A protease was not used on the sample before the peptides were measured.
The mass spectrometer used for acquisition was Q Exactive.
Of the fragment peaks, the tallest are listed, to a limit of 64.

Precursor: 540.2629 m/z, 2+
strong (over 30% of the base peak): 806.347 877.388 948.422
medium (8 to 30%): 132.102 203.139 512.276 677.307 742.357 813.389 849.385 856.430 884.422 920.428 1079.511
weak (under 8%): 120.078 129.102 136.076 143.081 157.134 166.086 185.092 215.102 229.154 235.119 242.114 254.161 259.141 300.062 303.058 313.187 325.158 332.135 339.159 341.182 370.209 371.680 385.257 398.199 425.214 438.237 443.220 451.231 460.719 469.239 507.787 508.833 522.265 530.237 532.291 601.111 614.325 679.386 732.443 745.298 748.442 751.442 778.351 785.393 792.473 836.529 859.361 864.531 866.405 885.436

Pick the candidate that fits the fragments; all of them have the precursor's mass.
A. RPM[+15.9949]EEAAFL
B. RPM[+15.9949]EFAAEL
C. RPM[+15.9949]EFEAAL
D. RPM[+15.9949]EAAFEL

Answer: C
Counting the matched b and y ions gives 4 for A, 6 for B, 9 for C and 4 for D.

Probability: 99%
Explained peaks: immonium F at 120.078, y1 at 132.102, internal AA at 143.081, y2 at 203.139, b2 at 254.161, b5++ at 339.159, b4 at 530.237, b5 at 677.307, b6-CH4SO at 742.357, a6 at 778.351, b6 at 806.347, b7-CH4SO at 813.389, b7 at 877.388, b8-CH4SO at 884.422, a8 at 920.428, b8 at 948.422